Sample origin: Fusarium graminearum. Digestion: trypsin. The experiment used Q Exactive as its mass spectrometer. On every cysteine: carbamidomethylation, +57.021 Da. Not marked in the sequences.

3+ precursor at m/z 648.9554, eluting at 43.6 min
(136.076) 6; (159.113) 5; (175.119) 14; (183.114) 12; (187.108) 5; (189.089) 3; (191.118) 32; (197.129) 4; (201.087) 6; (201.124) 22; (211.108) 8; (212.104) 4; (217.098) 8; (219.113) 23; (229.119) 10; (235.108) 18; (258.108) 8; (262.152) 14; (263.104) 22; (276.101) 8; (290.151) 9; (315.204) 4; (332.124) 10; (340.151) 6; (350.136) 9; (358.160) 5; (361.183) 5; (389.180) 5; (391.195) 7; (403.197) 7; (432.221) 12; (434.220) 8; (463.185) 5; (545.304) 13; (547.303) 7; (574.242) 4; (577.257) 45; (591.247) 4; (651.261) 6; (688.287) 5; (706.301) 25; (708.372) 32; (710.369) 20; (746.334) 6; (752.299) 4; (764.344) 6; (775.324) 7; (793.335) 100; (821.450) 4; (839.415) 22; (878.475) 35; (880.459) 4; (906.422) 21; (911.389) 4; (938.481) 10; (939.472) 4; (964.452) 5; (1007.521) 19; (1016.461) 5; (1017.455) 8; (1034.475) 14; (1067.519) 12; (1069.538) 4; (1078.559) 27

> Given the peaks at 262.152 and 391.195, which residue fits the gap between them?
The gap amounts to 129.043; the matching residue is glutamate (E) at residue mass 129.043.

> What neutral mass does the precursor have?
The calculation (m/z − 1.00728) × 3 returns 1943.844 Da.

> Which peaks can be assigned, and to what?
| m/z | ion |
|---|---|
| 175.119 | y1 +R |
| 262.152 | y2 +S |
| 391.195 | y3 +E |
| 577.257 | y5 +GE |
| 706.301 | y6 +E |
| 793.335 | y7 +S |
| 906.422 | y8 +L |
| 1034.475 | y9 +Q |
| 263.104 | b2 +FD |
| 350.136 | b3 +S |
| 651.261 | b6 +VSD |
| 764.344 | b7 +L |
| 911.389 | b8 +M(+15.99) |
| 688.287 | y6-H2O |
| 775.324 | y7-H2O |
| 1016.461 | y9-H2O |
| 1017.455 | y9-NH3 |
| 332.124 | b3-H2O |
| 746.334 | b7-H2O |
| 235.108 | a2 |
| 159.113 | int SV-CO |
| 183.114 | int LS-H2O |
| 187.108 | int SV |
| 201.124 | int LS |
| 229.119 | int DL |
| 276.101 | int M(+15.99)Q |
| 463.185 | int SDLM(+15.99) |

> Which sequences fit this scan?
FDSVSDLM(+15.99)QLSEGEESR
Probability: 99%
Further peaks fit a co-eluting peptide: AFAEGLYIAGER [z=2] - b2 219.113, b3 290.151, y3 361.183, y4 432.221, y5 545.304, y6 708.372, y7 821.450, y8 878.475, y9 1007.521, y10 1078.559